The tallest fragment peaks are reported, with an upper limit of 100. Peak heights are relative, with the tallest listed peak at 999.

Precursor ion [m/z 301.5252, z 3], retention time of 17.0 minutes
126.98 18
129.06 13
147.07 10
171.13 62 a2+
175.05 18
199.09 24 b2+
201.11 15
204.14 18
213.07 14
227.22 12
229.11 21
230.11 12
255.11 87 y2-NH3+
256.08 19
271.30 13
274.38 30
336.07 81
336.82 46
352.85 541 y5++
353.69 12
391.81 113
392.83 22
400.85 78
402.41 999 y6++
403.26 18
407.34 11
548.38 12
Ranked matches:
  VVRLYPR	95%
Modifications: none; Molecular formula: C42H71N13O9; Monoisotopic mass: 901.5498 Da; Intensity explained: 74%; Bond coverage: 2 of 6; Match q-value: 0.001; Protein match: (thale cress) hypothetical protein (AT9943_LOCUS18801, A0A7G2F8K7); Residues: 248-254; Order taken from the database: R3-R7

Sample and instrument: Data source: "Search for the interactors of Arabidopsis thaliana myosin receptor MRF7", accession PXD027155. Sample: Arabidopsis thaliana. Sample conditions: strain: Col-0; material: whole seedlings; genotype: overexpression of GFP-MRF7; treatment: GFP-Trap pull-down; time: 2 weeks; medium: half-strength MS agar; extract: GFP-Trap co-immunoprecipitate, in-gel trypsin digest. Digestion protease: trypsin. Instrument: LTQ Orbitrap Velos; fragmentation: CID. Fragments were measured at unit resolution, so match them within 0.5 m/z.